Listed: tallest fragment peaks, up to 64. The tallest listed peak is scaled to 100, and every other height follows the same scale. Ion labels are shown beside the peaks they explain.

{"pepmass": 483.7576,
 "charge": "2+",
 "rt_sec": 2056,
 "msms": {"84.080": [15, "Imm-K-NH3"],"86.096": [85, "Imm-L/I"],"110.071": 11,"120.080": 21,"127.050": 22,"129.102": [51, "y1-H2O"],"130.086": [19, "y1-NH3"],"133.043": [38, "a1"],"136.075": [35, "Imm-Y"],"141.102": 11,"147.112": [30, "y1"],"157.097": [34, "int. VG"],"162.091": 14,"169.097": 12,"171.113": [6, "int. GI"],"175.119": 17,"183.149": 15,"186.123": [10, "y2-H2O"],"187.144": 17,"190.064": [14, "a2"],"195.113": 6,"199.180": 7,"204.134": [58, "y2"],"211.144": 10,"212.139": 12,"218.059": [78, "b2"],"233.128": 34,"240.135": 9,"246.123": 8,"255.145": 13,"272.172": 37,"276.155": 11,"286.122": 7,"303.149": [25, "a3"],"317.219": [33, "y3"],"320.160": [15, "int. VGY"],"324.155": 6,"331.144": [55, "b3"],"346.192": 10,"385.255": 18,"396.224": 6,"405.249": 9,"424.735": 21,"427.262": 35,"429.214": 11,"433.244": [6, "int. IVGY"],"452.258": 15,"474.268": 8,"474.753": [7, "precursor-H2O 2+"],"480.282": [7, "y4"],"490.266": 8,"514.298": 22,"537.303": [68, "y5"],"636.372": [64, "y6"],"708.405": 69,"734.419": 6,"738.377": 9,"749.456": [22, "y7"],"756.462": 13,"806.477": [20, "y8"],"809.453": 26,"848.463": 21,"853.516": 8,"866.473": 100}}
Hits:
* C[+57.0215]GIVGYLGK (confidence 99%)
Calculated monoisotopic mass: 965.5004 Da | Matched intensity: 53% | Backbone bonds with an ion: 8 of 8 | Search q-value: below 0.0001 | Neutral mass: 965.501 Da | Order taken from the database: none

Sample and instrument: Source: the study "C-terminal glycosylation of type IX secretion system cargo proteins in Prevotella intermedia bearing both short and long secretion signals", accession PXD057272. Origin (species): Prevotella intermedia ATCC 25611 = DSM 20706. The sample: strain: ATCC 25611; medium: brain-heart infusion and tryptic soy broth with hemin, vitamin K and cysteine; time: 24 h growth. The digest was prepared with trypsin. Instrument used: Orbitrap Fusion Lumos.